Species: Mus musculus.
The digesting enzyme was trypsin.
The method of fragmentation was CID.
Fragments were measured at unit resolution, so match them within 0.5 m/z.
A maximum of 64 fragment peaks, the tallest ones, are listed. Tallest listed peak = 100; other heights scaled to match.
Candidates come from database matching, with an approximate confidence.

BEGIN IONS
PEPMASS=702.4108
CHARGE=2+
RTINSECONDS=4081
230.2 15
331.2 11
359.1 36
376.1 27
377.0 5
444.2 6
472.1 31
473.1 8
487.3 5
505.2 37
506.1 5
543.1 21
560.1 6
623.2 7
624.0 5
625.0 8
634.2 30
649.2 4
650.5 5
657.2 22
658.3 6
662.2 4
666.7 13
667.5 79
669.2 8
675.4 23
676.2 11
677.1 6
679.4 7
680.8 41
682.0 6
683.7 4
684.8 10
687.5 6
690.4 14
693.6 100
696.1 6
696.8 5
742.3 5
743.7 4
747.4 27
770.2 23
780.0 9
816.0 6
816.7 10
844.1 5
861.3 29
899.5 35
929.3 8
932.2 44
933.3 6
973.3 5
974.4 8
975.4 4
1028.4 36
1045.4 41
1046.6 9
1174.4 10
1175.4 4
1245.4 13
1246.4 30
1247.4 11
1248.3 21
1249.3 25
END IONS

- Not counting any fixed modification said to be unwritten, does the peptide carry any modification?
  Yes. On the peptide: a TMT 6/10/11-plex tag on the N-terminus and a TMT 6/10/11-plex tag on K8.

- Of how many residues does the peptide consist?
  8 amino acid residues.

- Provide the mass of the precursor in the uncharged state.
  1402.807 Da; that is (m/z − 1.00728) times 2.

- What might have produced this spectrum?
  1. [TMT6plex]-EIANLEEK[TMT6plex], probability 99%

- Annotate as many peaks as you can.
  376.1 y1, 505.2 y2, 634.2 y3, 747.4 y4, 861.3 y5, 932.2 y6, 1045.4 y7, 359.1 b1, 472.1 b2, 543.1 b3, 657.2 b4, 770.2 b5, 899.5 b6, 1028.4 b7, 331.2 a1, 444.2 a2, 742.3 a5, 693.6 precursor-H2O++, 377.0 y1 13C, 473.1 b2 13C, 506.1 y2 13C, 658.3 b4 13C, 933.3 y6 13C, 1046.6 y7 13C

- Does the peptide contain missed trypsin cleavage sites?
  Zero.

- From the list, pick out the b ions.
  b1, b2, b3, b4, b5, b6 and b7.

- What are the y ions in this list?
  y1, y2, y3, y4, y5, y6 and y7.

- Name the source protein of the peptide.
  Biorientation of chromosomes in cell division protein 1-like 1 (Bod1l, E9Q6J5), residues 2857 to 2864.